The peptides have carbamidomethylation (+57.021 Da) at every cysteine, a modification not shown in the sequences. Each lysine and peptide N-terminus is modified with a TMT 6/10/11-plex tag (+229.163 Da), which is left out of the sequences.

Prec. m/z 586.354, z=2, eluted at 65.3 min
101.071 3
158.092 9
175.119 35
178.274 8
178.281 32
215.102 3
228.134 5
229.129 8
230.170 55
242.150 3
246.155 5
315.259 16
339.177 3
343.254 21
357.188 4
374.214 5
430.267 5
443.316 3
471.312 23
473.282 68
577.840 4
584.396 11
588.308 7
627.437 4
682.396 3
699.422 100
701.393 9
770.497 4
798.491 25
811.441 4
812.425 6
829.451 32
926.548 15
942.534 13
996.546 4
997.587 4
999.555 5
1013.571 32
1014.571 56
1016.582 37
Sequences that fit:
- IQLDVQAR (prob. 0.99)
Molecular formula: C48[13C]4H91N14[15N]O15 | Explained intensity: 71% | Backbone bonds with an ion: 7 of 7 | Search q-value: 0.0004 | Neutral mass: 1170.693 Da | Order not fixed by the main ion series: none
Assigned peaks:
101.071 3 imm(Q)
158.092 9 y1-NH3+
175.119 35 y1+
178.274 8 ?
178.281 32 ?
215.102 3 internal DV
228.134 5 internal VQ
229.129 8 y2-NH3+
230.170 55 tag ion
242.150 3 internal QL
246.155 5 y2+
315.259 16 a1+
339.177 3 ?
343.254 21 b1+
357.188 4 y3-NH3+
374.214 5 y3+
430.267 5 ?
443.316 3 a2+
471.312 23 b2+
473.282 68 y4+
577.840 4 precursor-NH3++
584.396 11 b3+
588.308 7 y5+
627.437 4 ?
682.396 3 b4-NH3+
699.422 100 b4+
701.393 9 y6+
770.497 4 a5+
798.491 25 b5+
811.441 4 y7-H2O+
812.425 6 y7-NH3+
829.451 32 y7+
926.548 15 b6+
942.534 13 ?
996.546 4 ?
997.587 4 b7+
999.555 5 ?
1013.571 32 ?
1014.571 56 ?
1016.582 37 ?

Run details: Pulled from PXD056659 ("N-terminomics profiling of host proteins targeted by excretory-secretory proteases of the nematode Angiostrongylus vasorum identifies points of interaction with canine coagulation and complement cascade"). Species in the dataset: Canis lupus familiaris and Angiostrongylus vasorum. Sample details: material: plasma (citrate); health: healthy; tmt channels: Angiostrongylus vasorum ESP-treated and PBS control, 5 dogs each; extract: post-polymer N-terminal peptides (TAILS). The proteins were cleaved with trypsin. Mass spectrometer: Orbitrap Fusion Lumos. Fragmentation method: HCD.